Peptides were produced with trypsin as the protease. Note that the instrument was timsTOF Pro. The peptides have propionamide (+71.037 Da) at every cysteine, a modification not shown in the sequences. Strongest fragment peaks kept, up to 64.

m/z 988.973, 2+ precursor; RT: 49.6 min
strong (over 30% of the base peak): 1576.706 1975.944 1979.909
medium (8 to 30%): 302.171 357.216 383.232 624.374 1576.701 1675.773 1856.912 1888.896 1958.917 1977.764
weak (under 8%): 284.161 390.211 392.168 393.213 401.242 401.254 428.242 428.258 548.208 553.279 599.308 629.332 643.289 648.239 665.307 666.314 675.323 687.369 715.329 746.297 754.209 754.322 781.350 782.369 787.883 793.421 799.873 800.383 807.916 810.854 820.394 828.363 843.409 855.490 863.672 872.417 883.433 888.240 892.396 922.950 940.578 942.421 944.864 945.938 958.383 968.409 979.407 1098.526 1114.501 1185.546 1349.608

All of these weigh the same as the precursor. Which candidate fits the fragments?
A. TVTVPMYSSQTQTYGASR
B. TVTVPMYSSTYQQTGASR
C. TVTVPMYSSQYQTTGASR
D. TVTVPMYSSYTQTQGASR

The answer is A.

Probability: 0.99
What each peak is: {"390.21": "y4", "553.28": "y5", "782.37": "y7", "883.43": "y8", "1098.53": "y10", "1185.55": "y11", "1576.71": "y14", "1675.77": "y15", "302.17": "b3", "401.24": "b4", "629.33": "b6", "284.16": "b3-H2O", "383.23": "b4-H2O"}